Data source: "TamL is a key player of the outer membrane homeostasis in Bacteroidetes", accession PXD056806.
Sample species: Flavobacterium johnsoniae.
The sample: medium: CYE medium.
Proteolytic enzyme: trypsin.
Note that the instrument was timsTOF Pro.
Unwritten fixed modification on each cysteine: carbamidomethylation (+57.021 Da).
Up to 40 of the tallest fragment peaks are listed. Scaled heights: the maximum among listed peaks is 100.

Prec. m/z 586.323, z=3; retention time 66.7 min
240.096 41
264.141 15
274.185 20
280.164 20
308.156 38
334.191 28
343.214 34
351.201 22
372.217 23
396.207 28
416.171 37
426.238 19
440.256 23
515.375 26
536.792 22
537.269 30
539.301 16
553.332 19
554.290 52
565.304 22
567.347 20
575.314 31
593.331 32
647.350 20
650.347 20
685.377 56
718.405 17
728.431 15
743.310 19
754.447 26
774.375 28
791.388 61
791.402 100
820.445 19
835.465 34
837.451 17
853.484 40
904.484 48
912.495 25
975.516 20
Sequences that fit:
1) QTLAGTLPAIPEDFRK: strong, 90%
Calculated monoisotopic mass: 1755.9519 Da | Share of listed intensity explained: 41% | Species: Flavobacterium johnsoniae | Observed mass: 1755.947 Da | Residues whose order the peaks leave open: Q1-T6, P11-E12, D13-K16
What each peak is:
  565.304 y4
  791.402 y6
  396.207 y6^2
  904.484 y7
  975.516 y8
  536.792 y9^2
  593.331 y10^2
  685.377 b7
  853.484 b9
  774.375 y6-NH3
  554.290 b6-H2O
  835.465 b9-H2O